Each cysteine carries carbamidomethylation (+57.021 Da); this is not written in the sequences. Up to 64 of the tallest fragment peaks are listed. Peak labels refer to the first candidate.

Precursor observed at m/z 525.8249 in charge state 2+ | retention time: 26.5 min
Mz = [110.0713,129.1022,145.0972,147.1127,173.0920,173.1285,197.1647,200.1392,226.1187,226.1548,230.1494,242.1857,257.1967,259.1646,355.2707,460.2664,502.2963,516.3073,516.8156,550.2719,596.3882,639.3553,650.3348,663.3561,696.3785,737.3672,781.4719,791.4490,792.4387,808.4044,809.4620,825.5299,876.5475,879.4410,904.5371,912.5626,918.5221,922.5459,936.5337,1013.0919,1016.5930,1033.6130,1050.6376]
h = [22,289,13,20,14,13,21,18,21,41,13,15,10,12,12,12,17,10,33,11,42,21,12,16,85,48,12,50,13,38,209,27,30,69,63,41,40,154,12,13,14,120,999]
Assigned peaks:
- precursor, 1050.6376
- y1-H2O, 129.1022
- y7, 809.4620
- y8, 922.5459
- y6, 696.3785
- b8, 904.5371
- b7, 791.4490
- precursor-H2O++, 516.8156
- H immonium, 110.0713
- y5, 639.3553
- y1, 147.1127
- y4, 502.2963
- b2, 242.1857
- y7-NH3, 792.4387
- b3, 355.2707
First choice: KLLGHQNLK
ID confidence: confident
Mods: none | Chemical formula: C47H83N15O12 | Precursor mass error: +0.7 ppm | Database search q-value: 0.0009 | Protein match: Hyaluronan mediated motility receptor (HMMR, O75330) | Species: Homo sapiens | Order not fixed by the main ion series: Q6-N7

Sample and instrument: The sample was taken from Homo sapiens. Recorded for this sample: strain: Jurkat; material: cells; health: T-cell acute lymphoblastic leukemia; treatment: lysis with Triton X-100; dose: 0.113% (w/v); detergent concentration: high relative to critical micelle concentration; extract: HLA class I immunoprecipitation (W6/32); fraction: pooled even fractions. Enzyme: none (no digestion step). Spectrometer: Orbitrap Fusion Lumos.